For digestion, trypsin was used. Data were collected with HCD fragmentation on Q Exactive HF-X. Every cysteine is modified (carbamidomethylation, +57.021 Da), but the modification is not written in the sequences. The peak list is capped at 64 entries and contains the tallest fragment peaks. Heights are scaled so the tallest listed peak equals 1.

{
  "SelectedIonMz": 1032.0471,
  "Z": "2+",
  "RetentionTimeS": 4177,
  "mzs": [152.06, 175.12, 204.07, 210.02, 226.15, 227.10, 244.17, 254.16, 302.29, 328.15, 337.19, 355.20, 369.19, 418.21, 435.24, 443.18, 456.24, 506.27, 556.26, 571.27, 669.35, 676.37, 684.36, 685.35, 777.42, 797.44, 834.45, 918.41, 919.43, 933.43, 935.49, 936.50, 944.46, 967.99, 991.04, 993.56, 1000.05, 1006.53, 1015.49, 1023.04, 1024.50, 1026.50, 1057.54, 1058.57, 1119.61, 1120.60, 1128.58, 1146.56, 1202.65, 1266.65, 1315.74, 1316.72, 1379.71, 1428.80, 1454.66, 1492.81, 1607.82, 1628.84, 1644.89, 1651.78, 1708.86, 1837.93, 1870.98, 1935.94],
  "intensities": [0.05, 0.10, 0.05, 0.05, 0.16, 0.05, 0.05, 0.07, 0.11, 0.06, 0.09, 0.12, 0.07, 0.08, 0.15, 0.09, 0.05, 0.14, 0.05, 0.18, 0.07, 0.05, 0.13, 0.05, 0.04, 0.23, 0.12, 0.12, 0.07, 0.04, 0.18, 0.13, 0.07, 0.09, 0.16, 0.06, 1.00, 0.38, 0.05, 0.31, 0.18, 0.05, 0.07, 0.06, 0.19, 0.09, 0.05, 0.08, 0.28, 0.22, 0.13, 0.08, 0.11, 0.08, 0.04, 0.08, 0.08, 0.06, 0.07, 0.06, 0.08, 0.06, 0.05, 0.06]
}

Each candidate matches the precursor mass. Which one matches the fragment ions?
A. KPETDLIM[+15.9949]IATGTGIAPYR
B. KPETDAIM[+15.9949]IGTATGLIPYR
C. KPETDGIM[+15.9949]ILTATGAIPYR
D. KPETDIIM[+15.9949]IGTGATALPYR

A. b and y ions matched to peaks: 24 for A, 11 for B, 13 for C and 18 for D.

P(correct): 99%
Identified fragments: {"y1": 175.12, "y3": 435.24, "y4": 506.27, "y6": 676.37, "y7": 777.42, "y8": 834.45, "y9": 935.49, "y10": 1006.53, "y11": 1119.61, "y12": 1266.65, "y13": 1379.71, "y14": 1492.81, "y15": 1607.82, "y17": 1837.93, "y18(2+)": 967.99, "b2": 226.15, "b3": 355.20, "b4": 456.24, "b5": 571.27, "b6": 684.36, "b7": 797.44, "b8": 944.46, "b10": 1128.58, "b16": 1628.84, "y3-NH3": 418.21, "y12-CH4SO": 1202.65, "y13-CH4SO": 1315.74, "y16-CH4SO": 1644.89, "b3-H2O": 337.19, "b9-CH4SO": 993.56, "b13-H2O(2+)": 685.35, "b17-NH3": 1708.86, "b18-H2O": 1870.98, "prec-CH4SO(2+)": 1000.05, "prec-H2O(2+)": 1023.04, "internal PE": 227.10, "internal PET": 328.15, "internal PETD": 443.18, "internal PETDL": 556.26}